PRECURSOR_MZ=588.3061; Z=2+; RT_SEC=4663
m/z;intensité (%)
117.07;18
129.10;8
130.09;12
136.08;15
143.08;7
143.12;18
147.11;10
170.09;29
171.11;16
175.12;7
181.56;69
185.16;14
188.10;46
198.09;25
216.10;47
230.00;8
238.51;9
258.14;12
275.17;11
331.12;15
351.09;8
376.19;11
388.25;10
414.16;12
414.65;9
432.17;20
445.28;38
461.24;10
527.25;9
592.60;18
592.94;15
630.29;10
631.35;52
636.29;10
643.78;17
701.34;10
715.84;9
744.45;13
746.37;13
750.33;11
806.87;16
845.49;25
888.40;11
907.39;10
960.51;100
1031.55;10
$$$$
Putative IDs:
#1 [Carbamidomethyl]-SADTLWGIQK: high
Chemical formula: C52H82N14O17
Matched intensity: 59%
Cleavages seen: 8 of 9
From protein: L-lactate dehydrogenase A chain (Ldha, P06151)
Location: 319-328
Precursor neutral mass: 1174.598 Da
Peak labels: 117.07 (a1), 129.10 (y1-H2O), 130.09 (y1-NH3), 143.12 (int. GI-CO), 147.11 (y1), 171.11 (int. GI), 188.10 (a2), 198.09 (b2-H2O), 216.10 (b2), 258.14 (y2-NH3), 275.17 (y2), 331.12 (b3), 414.16 (b4-H2O), 432.17 (b4), 445.28 (y4), 527.25 (b5-H2O), 631.35 (y5), 744.45 (y6), 845.49 (y7), 960.51 (y8), 1031.55 (y9)

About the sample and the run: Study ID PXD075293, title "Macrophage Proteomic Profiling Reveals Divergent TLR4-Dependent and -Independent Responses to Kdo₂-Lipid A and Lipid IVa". The sample derives from Mus musculus. Recorded for this sample: strain: immortalized bone-marrow-derived macrophages (iBMDM); material: cells; genotype: AOAH knockout; treatment: Pam3CSK4 priming then transfected Kdo2-lipid A (double stimulation); time: 6 h priming then 24 h transfection. The digest was prepared with trypsin. The spectra come from LTQ Orbitrap Elite, and fragmentation was by HCD.